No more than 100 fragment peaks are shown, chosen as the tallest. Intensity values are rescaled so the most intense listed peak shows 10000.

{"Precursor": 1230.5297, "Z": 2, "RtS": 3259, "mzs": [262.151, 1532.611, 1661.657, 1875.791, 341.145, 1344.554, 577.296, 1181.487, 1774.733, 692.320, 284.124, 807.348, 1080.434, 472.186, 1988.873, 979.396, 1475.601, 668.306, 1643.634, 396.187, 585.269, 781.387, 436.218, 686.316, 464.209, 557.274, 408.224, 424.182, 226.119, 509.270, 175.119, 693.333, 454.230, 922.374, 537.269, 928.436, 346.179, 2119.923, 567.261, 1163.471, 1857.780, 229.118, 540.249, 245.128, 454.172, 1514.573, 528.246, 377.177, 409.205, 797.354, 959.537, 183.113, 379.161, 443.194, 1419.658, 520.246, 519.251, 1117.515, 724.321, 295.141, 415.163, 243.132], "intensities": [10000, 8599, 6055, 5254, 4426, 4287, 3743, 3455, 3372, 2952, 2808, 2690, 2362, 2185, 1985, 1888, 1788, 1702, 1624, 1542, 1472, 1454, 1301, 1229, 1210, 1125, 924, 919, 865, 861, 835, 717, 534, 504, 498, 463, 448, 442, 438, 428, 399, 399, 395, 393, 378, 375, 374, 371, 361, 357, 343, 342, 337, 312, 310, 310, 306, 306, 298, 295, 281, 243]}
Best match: GPADMLTLEGMYTTGDDDLSDSR
Confidence: confident
Modified residues: none; Chemical formula: C100H158N26O42S2; Calculated monoisotopic mass: 2459.0468 Da; Explained intensity: 87%; Cleavages seen: 20 of 22; Protein match: Alginate export domain-containing protein (MXAN_0219, Q1DFS2)
Fragment ions: 175.119 y1+; 262.151 y2+; 377.177 y3+; 464.209 y4+; 577.296 y5+; 692.320 y6+; 807.348 y7+; 922.374 y8+; 979.396 y9+; 1080.434 y10+; 1181.487 y11+; 1344.554 y12+; 1475.601 y13+; 1532.611 y14+; 1661.657 y15+; 1774.733 y16+; 1875.791 y17+; 1988.873 y18+; 2119.923 y19+; 226.119 b3+; 341.145 b4+; 472.186 b5+; 585.269 b6+; 686.316 b7+; 928.436 b9+; 1163.471 y11-H2O+; 1643.634 y15-H2O+; 1857.780 y17-H2O+; 454.172 b5-H2O+; 567.261 b6-H2O+; 668.306 b7-H2O+; 781.387 b8-H2O+; 557.274 a6+; 229.118 DL internal; 243.132 LE internal; 284.124 PAD internal; 346.179 MLT internal; 415.163 PADM internal; 528.246 PADML internal

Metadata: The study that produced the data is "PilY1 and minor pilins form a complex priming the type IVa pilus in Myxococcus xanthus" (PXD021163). In terms of species, the sample is from Myxococcus xanthus DK 1622. Conditions of this sample: strain: DK1622 derivative. The proteins were cleaved with trypsin. Spectra from Q Exactive.